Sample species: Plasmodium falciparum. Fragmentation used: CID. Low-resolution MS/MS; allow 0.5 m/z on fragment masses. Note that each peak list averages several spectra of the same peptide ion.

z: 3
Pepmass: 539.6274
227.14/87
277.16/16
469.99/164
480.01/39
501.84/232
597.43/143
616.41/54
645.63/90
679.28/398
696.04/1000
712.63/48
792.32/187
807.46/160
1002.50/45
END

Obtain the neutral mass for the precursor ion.
Multiplying (m/z − 1.00728) by 3 gives a neutral mass of 1615.860 Da.

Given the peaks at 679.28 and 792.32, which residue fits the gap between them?
The residue mass of leucine or isoleucine (L/I) is 113.08, which matches the gap of 113.04.

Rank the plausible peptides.
ILTSSLPIIM(ox)ENNR
Conf.: very strong, 99%

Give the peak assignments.
227.14: b2
469.99: b9²⁺
501.84: y8²⁺
597.43: b6-H2O
645.63: y11²⁺
679.28: y5
696.04: y12²⁺
792.32: y6
807.46: b8-H2O
1002.50: y8